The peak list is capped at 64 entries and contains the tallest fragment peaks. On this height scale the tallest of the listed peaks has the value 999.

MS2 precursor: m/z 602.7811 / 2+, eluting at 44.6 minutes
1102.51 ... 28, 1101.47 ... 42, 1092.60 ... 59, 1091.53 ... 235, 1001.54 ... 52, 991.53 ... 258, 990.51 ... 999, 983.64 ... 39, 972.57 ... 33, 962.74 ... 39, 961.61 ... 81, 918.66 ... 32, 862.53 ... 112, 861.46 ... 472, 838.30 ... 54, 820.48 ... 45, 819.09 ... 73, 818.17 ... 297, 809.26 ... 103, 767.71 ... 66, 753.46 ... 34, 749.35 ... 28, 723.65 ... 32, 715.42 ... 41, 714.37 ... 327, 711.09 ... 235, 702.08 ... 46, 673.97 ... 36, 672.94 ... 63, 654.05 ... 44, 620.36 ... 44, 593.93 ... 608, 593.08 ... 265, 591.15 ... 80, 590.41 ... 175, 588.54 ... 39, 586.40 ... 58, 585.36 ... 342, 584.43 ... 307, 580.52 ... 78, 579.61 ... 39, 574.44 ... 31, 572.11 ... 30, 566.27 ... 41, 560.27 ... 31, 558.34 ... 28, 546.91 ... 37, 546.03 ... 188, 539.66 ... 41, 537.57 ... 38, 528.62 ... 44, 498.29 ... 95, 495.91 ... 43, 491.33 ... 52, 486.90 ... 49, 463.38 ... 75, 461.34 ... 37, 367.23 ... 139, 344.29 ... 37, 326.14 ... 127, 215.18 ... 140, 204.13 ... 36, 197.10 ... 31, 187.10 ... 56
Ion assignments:
b2-H2O	197.10
y2	204.13
b2	215.18
b3-H2O	326.14
b3	344.29
y3	367.23
a4	463.38
b4	491.33
y8(2+)	495.91
y4	498.29
y5	585.36
y5 iso1	586.40
prec-H2O(2+)	593.93
b5	620.36
y6	714.37
y6 iso1	715.42
b7-H2O	820.48
b7	838.30
y7	861.46
y7 iso1	862.53
y8	990.51
y8 iso1	991.53
b8	1001.54
y9	1091.53
y9 iso1	1092.60
Possible peptides: {"ITEFESMYGK": "99%"}
Formula: C54H81N11O18S | Error: -0.4 ppm | Bonds covered: 8 of 9 | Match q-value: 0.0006 | From protein: Multidrug efflux pump subunit AcrA (Membrane-fusion protein) (SAMN02745229_00488, A0A1M5T5S8) | Species: Butyrivibrio fibrisolvens | Residues the ladder does not order: G9-K10

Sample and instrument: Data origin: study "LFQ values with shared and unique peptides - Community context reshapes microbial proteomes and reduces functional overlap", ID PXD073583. Sample details: medium: YCFA medium. Proteolysis: trypsin. The spectra were recorded with CID fragmentation. Fragments were measured at unit resolution, so match them within 0.5 m/z.